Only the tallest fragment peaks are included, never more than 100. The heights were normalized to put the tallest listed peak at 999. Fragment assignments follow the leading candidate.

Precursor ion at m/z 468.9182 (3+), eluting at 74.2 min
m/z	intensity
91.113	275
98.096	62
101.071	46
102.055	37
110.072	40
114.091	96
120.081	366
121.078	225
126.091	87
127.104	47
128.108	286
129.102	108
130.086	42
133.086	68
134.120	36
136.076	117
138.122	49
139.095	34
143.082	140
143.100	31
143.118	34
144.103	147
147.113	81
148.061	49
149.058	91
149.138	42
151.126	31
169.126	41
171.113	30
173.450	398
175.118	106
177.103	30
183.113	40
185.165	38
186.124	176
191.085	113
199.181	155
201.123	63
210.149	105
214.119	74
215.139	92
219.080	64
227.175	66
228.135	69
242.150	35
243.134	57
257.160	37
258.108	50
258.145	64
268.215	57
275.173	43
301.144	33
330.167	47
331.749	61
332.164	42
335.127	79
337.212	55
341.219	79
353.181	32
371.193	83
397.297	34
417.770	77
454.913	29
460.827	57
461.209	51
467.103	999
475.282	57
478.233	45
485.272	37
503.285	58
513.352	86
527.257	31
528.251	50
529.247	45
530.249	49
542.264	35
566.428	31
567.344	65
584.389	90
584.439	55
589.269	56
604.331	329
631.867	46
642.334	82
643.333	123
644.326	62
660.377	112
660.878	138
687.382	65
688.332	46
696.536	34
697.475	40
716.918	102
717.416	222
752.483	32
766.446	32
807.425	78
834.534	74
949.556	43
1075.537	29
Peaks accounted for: 147.113 -> y1 +K, 275.173 -> y2 +Q, 503.285 -> y4 +DI, 604.331 -> y5 +T, 717.416 -> y6 +L, 219.080 -> b2 +SM, 332.164 -> b3 +L, 461.209 -> b4 +E, 589.269 -> b5 +Q, 688.332 -> b6 +V, 129.102 -> y1-H2O, 130.086 -> y1-NH3, 257.160 -> y2-H2O, 258.145 -> y2-NH3, 485.272 -> y4-H2O, 191.085 -> a2, 101.071 -> imm Q, 102.055 -> imm E
Match: SMLEQVLTDIQK
Match confidence: high, 90%
Other contenders: none
Elemental formula: C60H105N15O21S | Theoretical neutral mass: 1403.7330 Da | Bonds covered: 9 of 11 | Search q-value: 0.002 | Precursor neutral mass: 1403.733 Da | Order not fixed by the main ion series: S1-M2, D9-I10

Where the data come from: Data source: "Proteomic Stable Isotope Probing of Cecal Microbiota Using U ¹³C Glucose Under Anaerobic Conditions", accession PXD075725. Experimental condition: organism: mouse cecal microbiota; treatment: 100% U-13C glucose labelling; medium: deoxygenated M9 medium with 0.3 g/L sodium thioglycolate; setting: anaerobic incubation. For digestion, trypsin was used. The spectra come from Orbitrap Fusion Lumos, and fragmentation was by HCD.